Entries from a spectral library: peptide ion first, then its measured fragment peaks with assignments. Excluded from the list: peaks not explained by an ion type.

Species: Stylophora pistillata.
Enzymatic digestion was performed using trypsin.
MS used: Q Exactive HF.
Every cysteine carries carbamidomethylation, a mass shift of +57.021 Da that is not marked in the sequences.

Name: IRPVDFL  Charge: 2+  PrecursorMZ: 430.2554
120.081 ; intensité 5845 immonium F
132.101 ; intensité 2505 y1
235.107 ; intensité 597 int DF-CO
253.165 ; intensité 1880 b2-NH3
263.101 ; intensité 199 int DF
270.191 ; intensité 1104 b2
279.169 ; intensité 638 y2
312.154 ; intensité 869 int PVD
438.316 ; intensité 241 a4
466.312 ; intensité 606 b4
581.338 ; intensité 10000 b5
700.408 ; intensité 1014 a6
728.406 ; intensité 2429 b6
Probability: 90%